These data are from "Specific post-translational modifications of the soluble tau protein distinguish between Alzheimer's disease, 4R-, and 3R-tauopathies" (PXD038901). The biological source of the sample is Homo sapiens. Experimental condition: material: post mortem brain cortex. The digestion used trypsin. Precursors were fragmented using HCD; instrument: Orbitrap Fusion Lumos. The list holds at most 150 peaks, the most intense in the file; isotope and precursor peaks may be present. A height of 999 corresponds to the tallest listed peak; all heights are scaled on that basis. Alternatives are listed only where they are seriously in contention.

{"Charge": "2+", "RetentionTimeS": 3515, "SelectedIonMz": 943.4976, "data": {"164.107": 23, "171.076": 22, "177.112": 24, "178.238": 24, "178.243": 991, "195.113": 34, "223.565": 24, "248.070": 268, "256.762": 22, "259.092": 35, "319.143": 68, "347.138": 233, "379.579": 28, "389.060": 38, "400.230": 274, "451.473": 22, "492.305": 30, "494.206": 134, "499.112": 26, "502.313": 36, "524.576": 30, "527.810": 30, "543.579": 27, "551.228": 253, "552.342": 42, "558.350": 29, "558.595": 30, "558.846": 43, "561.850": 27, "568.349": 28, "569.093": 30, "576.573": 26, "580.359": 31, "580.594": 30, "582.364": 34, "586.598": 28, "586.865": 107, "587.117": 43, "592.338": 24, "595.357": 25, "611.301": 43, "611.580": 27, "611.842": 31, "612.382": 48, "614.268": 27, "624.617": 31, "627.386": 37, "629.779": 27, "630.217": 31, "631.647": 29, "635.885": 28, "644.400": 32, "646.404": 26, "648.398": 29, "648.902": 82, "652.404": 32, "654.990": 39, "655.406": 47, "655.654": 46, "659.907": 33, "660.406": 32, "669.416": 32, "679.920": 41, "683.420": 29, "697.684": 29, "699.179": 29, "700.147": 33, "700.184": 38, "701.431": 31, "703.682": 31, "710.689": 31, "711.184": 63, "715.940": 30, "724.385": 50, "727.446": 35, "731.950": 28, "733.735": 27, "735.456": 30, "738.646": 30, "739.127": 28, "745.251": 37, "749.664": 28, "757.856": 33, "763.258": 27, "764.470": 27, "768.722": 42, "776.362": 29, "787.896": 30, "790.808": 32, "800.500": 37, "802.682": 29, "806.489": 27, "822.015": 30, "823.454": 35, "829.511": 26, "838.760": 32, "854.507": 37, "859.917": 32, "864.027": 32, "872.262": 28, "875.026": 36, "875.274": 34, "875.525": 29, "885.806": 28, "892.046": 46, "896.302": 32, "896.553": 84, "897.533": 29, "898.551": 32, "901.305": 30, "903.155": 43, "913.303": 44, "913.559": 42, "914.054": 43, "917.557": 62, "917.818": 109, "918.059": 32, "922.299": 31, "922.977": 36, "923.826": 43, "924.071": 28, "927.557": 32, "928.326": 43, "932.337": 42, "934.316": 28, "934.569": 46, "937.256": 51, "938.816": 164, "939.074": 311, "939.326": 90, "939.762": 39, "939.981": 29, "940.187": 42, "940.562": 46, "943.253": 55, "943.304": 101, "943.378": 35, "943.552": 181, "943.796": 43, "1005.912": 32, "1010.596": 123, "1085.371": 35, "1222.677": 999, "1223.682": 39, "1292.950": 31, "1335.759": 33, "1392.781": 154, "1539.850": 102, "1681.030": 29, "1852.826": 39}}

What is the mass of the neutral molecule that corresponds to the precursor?
Evaluating 2 × (m/z − 1.00728) gives 1884.981 Da.

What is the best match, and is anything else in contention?
(carb)-GM(ox)VFGIPDGVLELVPQR - fairly high

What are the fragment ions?
248.070 (b2), 319.143 (a3), 347.138 (b3), 400.230 (y3), 494.206 (b4), 551.228 (b5), 595.357 (y5-NH3), 611.301 (internal PDGVLE), 611.842 (y11²⁺), 612.382 (y5), 854.507 (y7), 1010.596 (y9), 1222.677 (y11), 1223.682 (y11 isotope), 1335.759 (y12), 1392.781 (y13), 1539.850 (y14)

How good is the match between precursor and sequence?
A theoretical m/z of 943.4957 puts the error at +2.1 ppm.

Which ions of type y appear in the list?
y3, y5, y7, y9, y11, y12, y13 and y14.

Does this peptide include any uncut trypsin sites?
Missed cleavages: none.